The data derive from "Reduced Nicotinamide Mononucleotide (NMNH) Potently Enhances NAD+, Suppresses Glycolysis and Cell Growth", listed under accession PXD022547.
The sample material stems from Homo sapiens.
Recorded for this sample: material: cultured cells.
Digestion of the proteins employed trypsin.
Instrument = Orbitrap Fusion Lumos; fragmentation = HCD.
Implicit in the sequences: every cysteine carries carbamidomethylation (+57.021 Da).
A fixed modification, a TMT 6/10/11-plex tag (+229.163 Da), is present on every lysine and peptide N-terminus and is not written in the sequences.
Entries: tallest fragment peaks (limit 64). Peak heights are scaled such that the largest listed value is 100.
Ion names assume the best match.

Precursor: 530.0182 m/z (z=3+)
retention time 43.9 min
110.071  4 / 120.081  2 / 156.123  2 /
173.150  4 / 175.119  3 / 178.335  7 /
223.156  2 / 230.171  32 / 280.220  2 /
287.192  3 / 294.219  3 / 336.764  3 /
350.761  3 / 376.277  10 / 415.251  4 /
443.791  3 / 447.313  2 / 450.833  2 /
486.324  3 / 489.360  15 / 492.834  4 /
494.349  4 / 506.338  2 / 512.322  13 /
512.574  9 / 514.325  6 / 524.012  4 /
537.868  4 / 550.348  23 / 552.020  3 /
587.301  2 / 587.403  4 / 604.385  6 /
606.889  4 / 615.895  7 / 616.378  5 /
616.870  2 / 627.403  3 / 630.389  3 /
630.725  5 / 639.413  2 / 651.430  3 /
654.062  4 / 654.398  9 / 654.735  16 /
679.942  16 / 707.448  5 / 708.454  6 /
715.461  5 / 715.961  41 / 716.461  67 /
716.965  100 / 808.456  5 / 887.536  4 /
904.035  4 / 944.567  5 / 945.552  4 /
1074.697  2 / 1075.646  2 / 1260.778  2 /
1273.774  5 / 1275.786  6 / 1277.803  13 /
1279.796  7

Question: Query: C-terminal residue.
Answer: Lysine [K].

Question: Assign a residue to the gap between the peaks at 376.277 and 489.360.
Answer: The spacing of 113.083 matches leucine or isoleucine (L/I), whose residue mass is 113.084.

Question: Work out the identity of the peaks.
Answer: 376.277 [y_1] | 489.360 [y_2] | 604.385 [y_3] | 537.868 [y_5^2] | 587.403 [y_6^2] | 651.430 [y_7^2] | 287.192 [b_1] | 415.251 [b_2] | 627.403 [b_4] | 492.834 [b_5^2] | 550.348 [b_6^2] | 606.889 [b_7^2] | 486.324 [a_3] | 524.012 [precursor-18^3] | 230.171 [tag ion]

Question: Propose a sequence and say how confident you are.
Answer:
* GQVLKDLK (firm, 99%)

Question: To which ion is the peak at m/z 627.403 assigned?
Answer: You are looking at b_4 at m/z 627.403, which corresponds to the first 4 residues (GQVL), charge 1+.

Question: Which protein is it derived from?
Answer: Alpha-2-macroglobulin (A2M, Q7SIH1, Bos taurus), residues 484 to 491.

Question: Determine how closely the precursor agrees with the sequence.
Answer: Taking 530.0182 as the calculated m/z, the error equals 0.0 ppm.